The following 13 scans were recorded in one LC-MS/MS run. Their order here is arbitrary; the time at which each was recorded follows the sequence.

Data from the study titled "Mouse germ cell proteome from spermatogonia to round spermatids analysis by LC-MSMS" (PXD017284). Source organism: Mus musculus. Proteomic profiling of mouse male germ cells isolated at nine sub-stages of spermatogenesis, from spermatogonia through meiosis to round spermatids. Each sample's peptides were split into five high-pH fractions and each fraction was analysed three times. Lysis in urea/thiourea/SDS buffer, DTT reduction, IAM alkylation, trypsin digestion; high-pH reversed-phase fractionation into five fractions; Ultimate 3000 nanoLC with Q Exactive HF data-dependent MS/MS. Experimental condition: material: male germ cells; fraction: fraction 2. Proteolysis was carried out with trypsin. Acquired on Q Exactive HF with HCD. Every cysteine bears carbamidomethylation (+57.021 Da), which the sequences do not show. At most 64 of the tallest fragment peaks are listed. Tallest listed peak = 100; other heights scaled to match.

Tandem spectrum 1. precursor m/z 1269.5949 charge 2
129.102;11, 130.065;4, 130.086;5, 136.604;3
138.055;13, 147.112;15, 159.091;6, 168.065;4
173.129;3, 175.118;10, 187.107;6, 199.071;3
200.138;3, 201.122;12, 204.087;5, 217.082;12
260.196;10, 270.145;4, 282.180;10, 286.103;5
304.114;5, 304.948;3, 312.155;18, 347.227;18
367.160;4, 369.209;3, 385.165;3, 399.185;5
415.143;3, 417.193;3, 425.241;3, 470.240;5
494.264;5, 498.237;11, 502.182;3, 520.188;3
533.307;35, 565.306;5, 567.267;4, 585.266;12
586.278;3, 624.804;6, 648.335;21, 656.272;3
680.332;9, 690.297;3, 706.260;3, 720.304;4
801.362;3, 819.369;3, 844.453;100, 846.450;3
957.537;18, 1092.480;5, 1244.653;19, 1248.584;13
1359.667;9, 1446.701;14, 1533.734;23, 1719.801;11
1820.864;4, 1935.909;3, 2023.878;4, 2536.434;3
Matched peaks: 844.453 = y7, 533.307 = y4, 1533.734 = y14, 648.335 = y5, 1244.653 = y11, 312.155 = internal PVD, 957.537 = y8, 347.227 = y3, 147.112 = y1, 1446.701 = y13, 217.082 = internal SE, 201.122 = internal SL, 585.266 = internal PVDWS, 129.102 = y1-18, 1719.801 = y15, 260.196 = y2, 282.180 = b3-18, 1359.667 = y12, 680.332 = y12(2+), 159.091 = immonium W, 187.107 = b2, 304.114 = internal SES, 286.103 = internal SES-18, 130.086 = y1-17, 1092.480 = b10, 1820.864 = y16, 173.129 = internal SL-28, 199.071 = internal SE-18, 819.369 = b8, 801.362 = b8-18, 369.209 = b4-18, 417.193 = internal SLSE
ID: VSLSESDTWSSDGTELPVDWSIK
Estimated probability: 0.99
Elution time: 79.3 minutes

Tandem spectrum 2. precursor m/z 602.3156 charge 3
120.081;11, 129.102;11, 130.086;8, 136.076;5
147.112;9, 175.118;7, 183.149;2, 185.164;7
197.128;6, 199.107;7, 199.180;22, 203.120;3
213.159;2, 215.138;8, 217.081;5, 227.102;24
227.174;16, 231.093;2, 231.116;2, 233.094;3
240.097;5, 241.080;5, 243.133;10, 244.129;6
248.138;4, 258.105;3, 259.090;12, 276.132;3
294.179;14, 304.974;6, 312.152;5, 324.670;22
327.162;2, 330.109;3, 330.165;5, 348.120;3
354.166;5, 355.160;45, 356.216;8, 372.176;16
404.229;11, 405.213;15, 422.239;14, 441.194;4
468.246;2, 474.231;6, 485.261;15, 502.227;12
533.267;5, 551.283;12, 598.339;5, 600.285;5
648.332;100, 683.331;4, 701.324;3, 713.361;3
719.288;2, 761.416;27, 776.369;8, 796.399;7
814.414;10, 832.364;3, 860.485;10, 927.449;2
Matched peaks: 648.332 = y5, 355.160 = internal PEQ, 761.416 = y6, 227.102 = internal PE, 199.180 = a2, 324.670 = y5(2+), 372.176 = internal LEE, 227.174 = b2, 405.213 = y3-17, 485.261 = b4, 422.239 = y3, 294.179 = y2, 502.227 = internal PEQF, 551.283 = y4, 259.090 = internal EE, 120.081 = immonium F, 404.229 = y3-18, 129.102 = y1-18, 243.133 = internal LE, 860.485 = y7, 814.414 = b7, 147.112 = y1, 130.086 = y1-17, 356.216 = b3, 215.138 = internal LE-28, 185.164 = internal VL-28, 199.107 = internal PE-28, 796.399 = b7-18, 240.097 = internal EQ-18, 312.152 = internal IDT-18, 598.339 = b5, 241.080 = internal EE-18, 533.267 = y4-18, 354.166 = internal LEE-18, 330.165 = internal IDT, 217.081 = internal DT, 248.138 = internal QF-28, 203.120 = internal MV-28, 348.120 = internal DTM, 330.109 = internal DTM-18, 258.105 = internal EQ, 276.132 = internal QF, 713.361 = b6, 233.094 = internal TM, 231.116 = internal MV, 213.159 = internal VL, 468.246 = internal LPEQ, 927.449 = b8-18
ID: ILEEIDTMVLPEQFK
Estimated probability: 0.99
Elution time: 79.5 minutes

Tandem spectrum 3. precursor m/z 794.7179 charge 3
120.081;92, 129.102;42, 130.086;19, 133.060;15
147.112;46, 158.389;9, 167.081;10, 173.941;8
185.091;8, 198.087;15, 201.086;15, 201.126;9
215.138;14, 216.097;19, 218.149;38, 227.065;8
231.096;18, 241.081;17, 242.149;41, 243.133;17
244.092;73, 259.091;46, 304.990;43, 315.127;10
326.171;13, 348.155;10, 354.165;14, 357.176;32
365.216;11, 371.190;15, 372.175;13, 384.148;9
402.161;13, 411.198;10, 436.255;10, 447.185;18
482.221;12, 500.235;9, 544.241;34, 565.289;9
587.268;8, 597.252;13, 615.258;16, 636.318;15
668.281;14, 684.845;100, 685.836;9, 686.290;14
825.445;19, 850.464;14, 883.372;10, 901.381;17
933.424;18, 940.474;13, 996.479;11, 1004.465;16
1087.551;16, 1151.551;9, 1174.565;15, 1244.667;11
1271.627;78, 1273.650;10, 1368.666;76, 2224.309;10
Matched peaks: 684.845 = y12(2+), 120.081 = immonium F, 1271.627 = y11, 1368.666 = y12, 244.092 = internal QD, 147.112 = y1, 259.091 = b2, 129.102 = y1-18, 242.149 = internal IQ, 218.149 = y2, 544.241 = internal PPSFD, 357.176 = internal IQD, 216.097 = internal SQ, 130.086 = y1-17, 825.445 = y7, 447.185 = internal PSFD, 231.096 = a2, 901.381 = b8, 241.081 = b2-18, 243.133 = internal EI, 1087.551 = y9, 615.258 = b5, 198.087 = internal SQ-18, 1174.565 = y10, 636.318 = y11(2+), 371.190 = internal EIQ, 201.086 = internal EA, 354.165 = b3-18, 668.281 = b6-18, 215.138 = internal EI-28, 686.290 = b6, 597.252 = b5-18, 940.474 = y8, 372.175 = b3, 402.161 = internal QDAS, 482.221 = b4-18, 365.216 = y3, 315.127 = internal QDA, 167.081 = internal PS-18, 348.155 = internal FEA, 883.372 = b8-18, 436.255 = y4, 565.289 = y5, 201.126 = y2-17, 500.235 = b4, 185.091 = internal PS, 587.268 = a5
ID: EEIQDASQLPPSFDLFEAFAK
Estimated probability: 0.99
Elution time: 86.0 minutes

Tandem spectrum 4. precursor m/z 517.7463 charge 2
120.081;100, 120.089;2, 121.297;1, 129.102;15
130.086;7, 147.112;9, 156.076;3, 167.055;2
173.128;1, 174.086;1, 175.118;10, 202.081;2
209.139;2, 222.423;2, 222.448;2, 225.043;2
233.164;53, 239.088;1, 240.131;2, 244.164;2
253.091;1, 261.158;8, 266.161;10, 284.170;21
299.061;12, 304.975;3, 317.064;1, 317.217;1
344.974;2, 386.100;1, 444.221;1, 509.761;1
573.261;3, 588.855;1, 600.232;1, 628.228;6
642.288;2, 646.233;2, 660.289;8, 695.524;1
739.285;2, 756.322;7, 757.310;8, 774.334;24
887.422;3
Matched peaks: 120.081 = immonium F, 233.164 = a2, 774.334 = y7, 284.170 = y2, 129.102 = y1-18, 266.161 = y2-18, 147.112 = y1, 660.289 = y6, 757.310 = y7-17, 261.158 = b2, 756.322 = y7-18, 130.086 = y1-17, 887.422 = y8, 573.261 = y5, 202.081 = internal NS, 642.288 = y6-18, 253.091 = internal DH, 174.086 = internal NS-28
ID: FLNSSSDHK
Estimated probability: 0.99
Elution time: 15.2 minutes

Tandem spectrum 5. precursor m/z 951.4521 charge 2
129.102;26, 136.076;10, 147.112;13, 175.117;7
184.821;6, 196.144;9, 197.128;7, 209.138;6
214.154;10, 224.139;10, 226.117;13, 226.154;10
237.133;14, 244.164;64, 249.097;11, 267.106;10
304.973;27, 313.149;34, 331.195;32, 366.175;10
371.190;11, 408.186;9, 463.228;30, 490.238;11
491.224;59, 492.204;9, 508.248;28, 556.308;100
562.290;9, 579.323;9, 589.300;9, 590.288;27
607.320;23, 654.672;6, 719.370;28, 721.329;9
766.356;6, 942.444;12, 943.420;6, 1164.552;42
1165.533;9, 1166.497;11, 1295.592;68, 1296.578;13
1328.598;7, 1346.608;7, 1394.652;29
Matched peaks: 556.308 = y5, 1295.592 = y12, 244.164 = y2, 491.224 = b4-17, 1164.552 = y11, 313.149 = internal PQS, 331.195 = y3, 1394.652 = y13, 508.248 = b4, 719.370 = y6, 590.288 = b5-17, 129.102 = y1-18, 607.320 = b5, 237.133 = internal HV, 147.112 = y1, 226.117 = internal PQ, 942.444 = prec-18(2+), 371.190 = b3, 1166.497 = b11-17, 490.238 = b4-18, 249.097 = internal EH-18, 267.106 = internal EH, 224.139 = b2-18, 136.076 = immonium Y, 214.154 = a2, 226.154 = y2-18, 366.175 = internal EHV, 1165.533 = b11-18, 721.329 = b6-17, 589.300 = b5-18, 579.323 = a5, 1346.608 = b12, 1328.598 = b12-18, 209.138 = internal HV-28, 766.356 = y14(2+)
ID: QLEHVMGSATEYPQSPK
Estimated probability: 0.99
Elution time: 36.7 minutes

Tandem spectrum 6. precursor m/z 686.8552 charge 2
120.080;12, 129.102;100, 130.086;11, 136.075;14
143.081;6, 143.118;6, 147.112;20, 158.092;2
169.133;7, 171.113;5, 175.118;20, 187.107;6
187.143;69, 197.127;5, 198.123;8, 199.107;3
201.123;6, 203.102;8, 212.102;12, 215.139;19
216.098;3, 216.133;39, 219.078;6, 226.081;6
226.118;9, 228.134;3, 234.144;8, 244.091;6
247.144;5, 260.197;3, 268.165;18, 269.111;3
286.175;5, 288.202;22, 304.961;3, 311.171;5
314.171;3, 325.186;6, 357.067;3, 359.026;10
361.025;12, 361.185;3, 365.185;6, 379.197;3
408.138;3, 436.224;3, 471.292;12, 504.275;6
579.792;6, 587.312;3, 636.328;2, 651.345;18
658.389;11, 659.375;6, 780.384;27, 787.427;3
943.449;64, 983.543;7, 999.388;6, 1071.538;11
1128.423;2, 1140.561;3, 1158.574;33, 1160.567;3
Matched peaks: 187.143 = a2, 943.449 = y7, 216.133 = internal SK, 1158.574 = y9, 780.384 = y6, 288.202 = y2, 175.118 = y1, 215.139 = b2, 651.345 = y5, 136.075 = immonium Y, 120.080 = immonium F, 1071.538 = y8, 198.123 = internal SK-18, 579.792 = y9(2+), 201.123 = internal LS, 504.275 = y4, 197.127 = b2-18, 1140.561 = y9-18, 361.185 = internal SKY-18, 379.197 = internal SKY, 636.328 = y10(2+), 158.092 = y1-17
ID: TLSKYEFSEIR
Estimated probability: 0.99
Elution time: 45.5 minutes

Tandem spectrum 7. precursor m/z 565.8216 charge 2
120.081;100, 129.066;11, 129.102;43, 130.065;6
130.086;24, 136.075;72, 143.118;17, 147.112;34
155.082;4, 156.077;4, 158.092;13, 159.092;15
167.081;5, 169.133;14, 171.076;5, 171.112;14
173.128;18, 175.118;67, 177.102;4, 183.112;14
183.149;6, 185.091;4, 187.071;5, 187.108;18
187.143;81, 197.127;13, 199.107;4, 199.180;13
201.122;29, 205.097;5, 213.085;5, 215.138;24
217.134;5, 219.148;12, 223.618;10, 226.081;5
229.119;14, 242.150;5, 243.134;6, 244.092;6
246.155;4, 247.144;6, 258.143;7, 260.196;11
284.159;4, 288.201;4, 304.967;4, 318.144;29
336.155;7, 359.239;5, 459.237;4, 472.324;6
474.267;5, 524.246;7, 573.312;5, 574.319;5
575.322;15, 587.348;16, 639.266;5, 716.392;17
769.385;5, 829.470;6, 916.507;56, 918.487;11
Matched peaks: 187.143 = a2, 175.118 = y1, 916.507 = y8, 215.138 = b2, 716.392 = y6, 587.348 = y5, 158.092 = y1-17, 197.127 = b2-18, 829.470 = y7, 474.267 = y4, 284.159 = b3-18, 246.155 = y2
ID: TLSLELEVAR
Estimated probability: 0.99
Elution time: 61.9 minutes

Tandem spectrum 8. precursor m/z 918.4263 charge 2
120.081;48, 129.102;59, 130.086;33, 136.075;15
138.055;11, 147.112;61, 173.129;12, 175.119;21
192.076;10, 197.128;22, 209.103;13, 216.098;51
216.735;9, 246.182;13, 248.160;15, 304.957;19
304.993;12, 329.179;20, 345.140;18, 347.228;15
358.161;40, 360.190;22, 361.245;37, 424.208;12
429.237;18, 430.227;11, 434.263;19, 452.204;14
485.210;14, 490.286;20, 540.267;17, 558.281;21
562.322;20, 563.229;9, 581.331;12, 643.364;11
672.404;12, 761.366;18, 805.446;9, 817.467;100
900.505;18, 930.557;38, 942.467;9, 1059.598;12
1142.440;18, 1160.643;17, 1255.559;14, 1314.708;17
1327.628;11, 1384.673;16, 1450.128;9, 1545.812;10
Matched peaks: 147.112 = y1, 129.102 = y1-18, 120.081 = immonium F, 130.086 = y1-17, 434.263 = y4, 761.366 = y14(2+), 1142.440 = b11, 1384.673 = y13, 347.228 = y3, 452.204 = b4, 246.182 = y2, 581.331 = y5, 424.208 = a4, 1327.628 = y12
ID: WGAHGTDSSENIFSTVK
Estimated probability: 0.99
Elution time: 55.0 minutes

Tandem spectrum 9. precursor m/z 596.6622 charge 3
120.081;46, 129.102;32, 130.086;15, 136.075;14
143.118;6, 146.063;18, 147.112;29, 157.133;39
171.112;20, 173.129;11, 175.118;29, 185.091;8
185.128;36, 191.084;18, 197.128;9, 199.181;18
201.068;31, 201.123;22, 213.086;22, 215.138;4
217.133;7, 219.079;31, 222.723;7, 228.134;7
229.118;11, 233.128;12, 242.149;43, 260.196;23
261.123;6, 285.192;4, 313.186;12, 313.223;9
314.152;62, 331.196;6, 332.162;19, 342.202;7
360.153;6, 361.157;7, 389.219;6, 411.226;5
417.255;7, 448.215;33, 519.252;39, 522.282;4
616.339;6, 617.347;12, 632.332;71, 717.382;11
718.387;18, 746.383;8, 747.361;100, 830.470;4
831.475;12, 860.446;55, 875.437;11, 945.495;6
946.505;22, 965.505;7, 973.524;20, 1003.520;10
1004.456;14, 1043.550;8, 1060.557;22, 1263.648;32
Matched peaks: 632.332 = y10(2+), 242.149 = internal ALG, 157.133 = a2, 185.128 = b2, 129.102 = y1-18, 1263.648 = y10, 147.112 = y1, 260.196 = y2, 130.086 = y1-17, 136.075 = immonium Y, 617.347 = y5, 313.186 = internal ALGA, 875.437 = y7, 717.382 = y12(2+), 1003.520 = y8, 746.383 = y6, 228.134 = internal GAV, 389.219 = internal PYK
ID: IALGAVPYKEEIEDLK
Estimated probability: 0.99
Likely co-fragmented peptide: MSLIDLAGSER (2+, m/z 596.30): 175.118 = y1, 219.079 = b2, 332.162 = b3, 448.215 = y4, 519.252 = y5, 747.361 = y7, 860.446 = y8, 973.524 = y9, 1060.557 = y10
Elution time: 66.3 minutes

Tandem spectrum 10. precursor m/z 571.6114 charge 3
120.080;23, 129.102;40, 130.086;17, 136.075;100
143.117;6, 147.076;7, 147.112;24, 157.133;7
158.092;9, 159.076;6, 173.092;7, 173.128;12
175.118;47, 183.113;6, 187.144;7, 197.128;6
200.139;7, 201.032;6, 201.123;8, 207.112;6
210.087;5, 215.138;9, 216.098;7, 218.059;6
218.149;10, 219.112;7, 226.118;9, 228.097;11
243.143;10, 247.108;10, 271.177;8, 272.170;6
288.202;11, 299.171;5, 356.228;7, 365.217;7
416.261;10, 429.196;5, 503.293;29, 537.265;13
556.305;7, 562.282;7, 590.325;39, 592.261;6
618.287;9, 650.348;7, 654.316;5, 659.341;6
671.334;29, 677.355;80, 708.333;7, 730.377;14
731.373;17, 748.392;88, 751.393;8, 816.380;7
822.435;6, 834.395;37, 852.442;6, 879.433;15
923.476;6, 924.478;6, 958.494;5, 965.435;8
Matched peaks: 136.075 = immonium Y, 748.392 = y7, 677.355 = y6, 175.118 = y1, 590.325 = y5, 834.395 = b7, 503.293 = y4, 671.334 = b6, 879.433 = y8, 730.377 = y7-18, 288.202 = y2, 243.143 = b2, 416.261 = y3, 226.118 = b2-17, 158.092 = y1-17, 965.435 = b8, 271.177 = y2-17, 816.380 = b7-18, 216.098 = internal SQ, 356.228 = b3, 556.305 = b5, 159.076 = internal AS, 659.341 = y6-18, 429.196 = internal LEAD
ID: NKLEADYMASSSQLR
Estimated probability: 0.98
Elution time: 42.8 minutes

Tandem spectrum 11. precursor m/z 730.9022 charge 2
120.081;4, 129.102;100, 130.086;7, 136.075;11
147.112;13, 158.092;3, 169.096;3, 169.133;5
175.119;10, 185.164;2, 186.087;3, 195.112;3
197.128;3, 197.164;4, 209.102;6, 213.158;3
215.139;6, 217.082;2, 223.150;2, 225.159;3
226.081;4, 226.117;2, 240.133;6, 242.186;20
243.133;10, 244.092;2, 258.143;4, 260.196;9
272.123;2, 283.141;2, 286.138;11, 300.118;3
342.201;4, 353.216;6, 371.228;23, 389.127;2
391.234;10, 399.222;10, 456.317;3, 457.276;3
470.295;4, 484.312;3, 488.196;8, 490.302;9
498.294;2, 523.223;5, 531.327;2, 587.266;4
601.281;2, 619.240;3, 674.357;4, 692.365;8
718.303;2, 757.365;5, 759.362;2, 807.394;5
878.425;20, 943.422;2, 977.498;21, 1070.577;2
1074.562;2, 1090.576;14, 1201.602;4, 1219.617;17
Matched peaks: 129.102 = y1-18, 371.228 = b3, 977.498 = y9, 878.425 = y8, 242.186 = b2, 1219.617 = y11, 1090.576 = y10, 147.112 = y1, 286.138 = internal VAD, 391.234 = y3, 399.222 = internal IVAD, 243.133 = internal EI, 260.196 = y2, 490.302 = y4, 692.365 = y6, 130.086 = y1-17, 240.133 = internal KE-18, 353.216 = b3-18, 215.139 = internal EI-28, 807.394 = y7, 258.143 = internal KE, 1201.602 = b11, 674.357 = y12(2+), 470.295 = internal KEIV, 342.201 = internal EIV, 225.159 = b2-17, 456.317 = a4, 213.158 = internal IV, 484.312 = b4, 185.164 = internal IV-28, 1070.577 = b10, 389.127 = internal ADSD
ID: LKEIVADSDVMLK
Estimated probability: 0.99
Elution time: 50.9 minutes

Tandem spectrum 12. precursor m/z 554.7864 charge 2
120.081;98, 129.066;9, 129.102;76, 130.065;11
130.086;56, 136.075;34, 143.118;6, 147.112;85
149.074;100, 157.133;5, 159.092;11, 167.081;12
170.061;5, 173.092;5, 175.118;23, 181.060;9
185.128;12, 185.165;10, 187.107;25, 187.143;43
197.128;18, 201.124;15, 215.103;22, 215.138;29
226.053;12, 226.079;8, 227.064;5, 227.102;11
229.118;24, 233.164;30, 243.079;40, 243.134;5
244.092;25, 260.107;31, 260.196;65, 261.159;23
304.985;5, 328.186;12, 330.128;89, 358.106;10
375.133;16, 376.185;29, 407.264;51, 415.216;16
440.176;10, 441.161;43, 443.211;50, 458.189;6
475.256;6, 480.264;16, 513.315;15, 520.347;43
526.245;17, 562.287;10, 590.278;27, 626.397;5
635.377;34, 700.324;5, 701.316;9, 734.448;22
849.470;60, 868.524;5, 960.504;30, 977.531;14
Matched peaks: 120.081 = immonium F, 330.128 = internal DVD, 147.112 = y1, 129.102 = y1-18, 260.196 = y2, 849.470 = y7, 130.086 = y1-17, 407.264 = y3, 443.211 = internal DVDL, 520.347 = y4, 243.079 = b2-17, 635.377 = y5, 260.107 = b2, 960.504 = y8-17, 233.164 = internal LF-28, 376.185 = internal DLF, 187.107 = internal DV-28, 244.092 = internal QD, 229.118 = internal DL, 261.159 = internal LF, 215.103 = internal DV, 734.448 = y6, 480.264 = y8-18(2+), 375.133 = b3, 201.124 = internal DL-28, 977.531 = y8, 328.186 = internal VDL, 358.106 = b3-17, 475.256 = internal VDLF, 458.189 = internal QDVD
ID: MQDVDLFIK
Estimated probability: 0.99
Elution time: 64.2 minutes

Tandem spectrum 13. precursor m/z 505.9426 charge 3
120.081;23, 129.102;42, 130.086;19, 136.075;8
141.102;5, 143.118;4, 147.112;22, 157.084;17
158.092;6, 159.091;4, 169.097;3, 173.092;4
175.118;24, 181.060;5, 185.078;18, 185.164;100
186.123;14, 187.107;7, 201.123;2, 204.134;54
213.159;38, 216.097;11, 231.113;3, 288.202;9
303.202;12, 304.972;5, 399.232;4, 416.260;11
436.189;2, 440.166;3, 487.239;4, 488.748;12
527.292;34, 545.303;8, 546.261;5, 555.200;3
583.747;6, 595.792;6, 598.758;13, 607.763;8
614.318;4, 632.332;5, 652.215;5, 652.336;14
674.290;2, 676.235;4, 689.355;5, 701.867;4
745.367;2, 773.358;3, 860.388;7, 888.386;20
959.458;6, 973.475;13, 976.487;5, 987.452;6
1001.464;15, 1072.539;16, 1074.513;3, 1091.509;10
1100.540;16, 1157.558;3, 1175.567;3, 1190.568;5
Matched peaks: 185.164 = a2, 204.134 = y2, 129.102 = y1-18, 213.159 = b2, 147.112 = y1, 130.086 = y1-17, 1072.539 = a9, 1100.540 = b9, 652.336 = y11(2+), 186.123 = y2-18, 488.748 = y8(2+), 303.202 = y3, 1091.509 = y9, 187.107 = y2-17, 595.792 = y10(2+), 959.458 = y8-17, 546.261 = y9(2+), 976.487 = y8, 1190.568 = y10, 701.867 = y12(2+)
ID: IVLVDDRECLVGK
Estimated probability: 0.99
Elution time: 49.3 minutes